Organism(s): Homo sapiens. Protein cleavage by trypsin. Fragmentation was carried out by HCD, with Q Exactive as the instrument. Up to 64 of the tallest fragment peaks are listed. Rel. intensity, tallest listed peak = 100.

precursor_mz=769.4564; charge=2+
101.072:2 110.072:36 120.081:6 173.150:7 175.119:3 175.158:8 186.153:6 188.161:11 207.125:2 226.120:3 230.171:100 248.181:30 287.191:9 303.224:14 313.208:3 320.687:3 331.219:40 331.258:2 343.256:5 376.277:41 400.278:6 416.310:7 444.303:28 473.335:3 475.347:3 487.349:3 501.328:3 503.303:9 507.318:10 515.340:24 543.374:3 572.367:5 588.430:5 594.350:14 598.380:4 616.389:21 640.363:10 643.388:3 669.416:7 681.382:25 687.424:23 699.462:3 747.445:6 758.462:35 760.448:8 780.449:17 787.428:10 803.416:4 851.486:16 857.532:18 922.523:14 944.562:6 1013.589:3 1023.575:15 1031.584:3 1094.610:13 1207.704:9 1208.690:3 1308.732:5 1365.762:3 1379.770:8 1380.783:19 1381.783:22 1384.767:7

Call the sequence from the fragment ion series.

A precursor at m/z 769.4564 with charge 2+ means a neutral mass of 1536.898 Da.

The y ions, taken from the C-terminus, build up from water plus a proton (19.018):
y1 376.277: +357.259 = K(+229.16)
y2 507.318: +131.041 = M
y3 594.350: +87.032 = S
y4 681.382: +87.032 = S
y5 780.449: +99.067 = V
y6 851.486: +71.037 = A
y7 922.523: +71.037 = A
y8 1023.575: +101.052 = T
y9 1094.610: +71.035 = A
y10 1207.704: +113.094 = L/I
Beyond the last y ion, up to the whole peptide (MH+): 330.20 = T with the terminal +229.16

b ions in order from the N-terminus, measured from a proton (1.007):
b1 331.219: +330.212 = T with the terminal +229.16
b2 444.303: +113.084 = L/I
b3 515.340: +71.037 = A
b4 616.389: +101.049 = T
b5 687.424: +71.035 = A
b6 758.462: +71.038 = A
b7 857.532: +99.070 = V
b8 944.562: +87.030 = S
From the final b ion to the full peptide (MH+, water subtracted): 575.33 = a gap of unknown composition

It matches (+229.16)-TLATAAVSSMK(+229.16), which is 1536.895 Da by calculation. These steps cannot tell L from I.

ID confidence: 99%
Ions assigned: 376.277: y1 | 507.318: y2 | 594.350: y3 | 681.382: y4 | 780.449: y5 | 851.486: y6 | 922.523: y7 | 1023.575: y8 | 1094.610: y9 | 1207.704: y10 | 331.219: b1 | 444.303: b2 | 515.340: b3 | 616.389: b4 | 687.424: b5 | 758.462: b6 | 857.532: b7 | 944.562: b8 | 598.380: b4-H2O | 669.416: b5-H2O | 1013.589: b9-H2O | 303.224: a1 | 416.310: a2 | 487.349: a3 | 760.448: parent-H2O++ | 230.171: cleaved tag